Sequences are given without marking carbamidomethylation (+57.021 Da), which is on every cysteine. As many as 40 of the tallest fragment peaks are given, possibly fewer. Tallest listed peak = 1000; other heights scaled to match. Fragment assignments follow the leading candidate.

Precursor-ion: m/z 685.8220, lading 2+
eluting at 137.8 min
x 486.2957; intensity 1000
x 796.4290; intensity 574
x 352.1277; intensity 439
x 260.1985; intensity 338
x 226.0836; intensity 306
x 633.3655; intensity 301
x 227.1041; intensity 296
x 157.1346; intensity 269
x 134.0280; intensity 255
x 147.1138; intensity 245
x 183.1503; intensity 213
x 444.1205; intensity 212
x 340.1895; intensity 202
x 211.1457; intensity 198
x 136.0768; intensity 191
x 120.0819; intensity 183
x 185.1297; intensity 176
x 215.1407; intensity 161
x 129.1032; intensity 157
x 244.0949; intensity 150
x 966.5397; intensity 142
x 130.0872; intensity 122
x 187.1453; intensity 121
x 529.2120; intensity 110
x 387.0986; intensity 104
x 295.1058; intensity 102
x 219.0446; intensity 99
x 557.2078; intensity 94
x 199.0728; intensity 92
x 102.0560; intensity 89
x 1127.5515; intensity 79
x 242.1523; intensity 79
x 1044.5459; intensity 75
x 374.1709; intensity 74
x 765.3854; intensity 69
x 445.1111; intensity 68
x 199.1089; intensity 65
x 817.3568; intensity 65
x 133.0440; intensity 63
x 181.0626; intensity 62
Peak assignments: y1 +K at 147.1138, y2 +I at 260.1985, y4 +PE at 486.2957, y5 +F at 633.3655, y6 +Y at 796.4290, y8 +GI at 966.5397, y1-H2O at 129.1032, y1-NH3 at 130.0872, b3-H2O at 387.0986, b4-H2O at 444.1205, b5-H2O at 557.2078, a1 at 102.0560, internal PE-CO at 199.1089, internal PE at 227.1041, internal PEI at 340.1895, internal FPE at 374.1709, Imm-F at 120.0819, Imm-C(cam) at 133.0440, Imm-Y at 136.0768
Rank 1: EN[Deamidated]CGIYFPEIK
Reliability: very strong
Mods: deamidation on N2
Calculated mass: 1369.6224 Da
Mass error: +5.1 ppm
Backbone bonds with an ion: 6 of 10
From protein: 5'-nucleotidase domain-containing protein 1 (NT5DC1, Q5TFE4)
Position in protein: 177-187
Observed mass: 1369.629 Da
Residues the ladder does not order: E1-C3, G4-I5, P8-E9

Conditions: Sample species: Homo sapiens. Sample details: method: Q Exactive, LC-MS/MS. The protein sample was treated with trypsin for digestion. Dissociation method: HCD.